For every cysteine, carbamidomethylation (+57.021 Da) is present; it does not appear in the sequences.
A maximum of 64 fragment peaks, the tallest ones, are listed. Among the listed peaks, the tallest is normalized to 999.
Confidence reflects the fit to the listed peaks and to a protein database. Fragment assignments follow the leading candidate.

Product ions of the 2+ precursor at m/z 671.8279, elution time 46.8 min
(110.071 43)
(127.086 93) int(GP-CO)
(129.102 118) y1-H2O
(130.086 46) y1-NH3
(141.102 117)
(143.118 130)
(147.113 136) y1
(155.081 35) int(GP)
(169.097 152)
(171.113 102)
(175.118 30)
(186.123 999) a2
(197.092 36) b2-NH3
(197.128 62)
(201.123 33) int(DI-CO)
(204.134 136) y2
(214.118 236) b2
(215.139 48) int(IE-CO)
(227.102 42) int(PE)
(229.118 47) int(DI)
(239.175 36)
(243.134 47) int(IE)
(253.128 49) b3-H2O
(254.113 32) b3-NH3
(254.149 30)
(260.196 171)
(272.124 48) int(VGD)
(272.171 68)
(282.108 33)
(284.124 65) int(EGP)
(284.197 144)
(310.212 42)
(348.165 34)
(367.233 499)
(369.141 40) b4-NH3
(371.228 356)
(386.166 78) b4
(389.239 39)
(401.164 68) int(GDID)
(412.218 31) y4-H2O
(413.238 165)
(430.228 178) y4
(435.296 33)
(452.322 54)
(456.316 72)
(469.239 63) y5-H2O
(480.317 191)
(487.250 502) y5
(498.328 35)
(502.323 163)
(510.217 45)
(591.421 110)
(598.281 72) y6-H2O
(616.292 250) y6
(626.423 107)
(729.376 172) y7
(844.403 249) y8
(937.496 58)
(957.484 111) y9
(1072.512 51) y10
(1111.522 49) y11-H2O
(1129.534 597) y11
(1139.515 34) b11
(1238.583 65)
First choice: NVGDIDIEGPEGK 99%
Molecular formula: C56H91N15O23
Calculated mass: 1341.6412 Da
Bonds covered: 10 of 12
Taxon: Homo sapiens
Observed mass: 1341.641 Da

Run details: This sample is of Homo sapiens origin. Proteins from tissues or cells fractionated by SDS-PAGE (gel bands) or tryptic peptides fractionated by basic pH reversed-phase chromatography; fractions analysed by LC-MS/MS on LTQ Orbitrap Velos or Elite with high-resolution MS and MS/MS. Conditions of this sample: clinical group: histologically normal; time: adult; material: B cells; extract: basic reversed-phase peptide fractionation; method: basic reversed-phase fractionation, LTQ Orbitrap Elite; fraction: 16. Peptide fragmentation: HCD.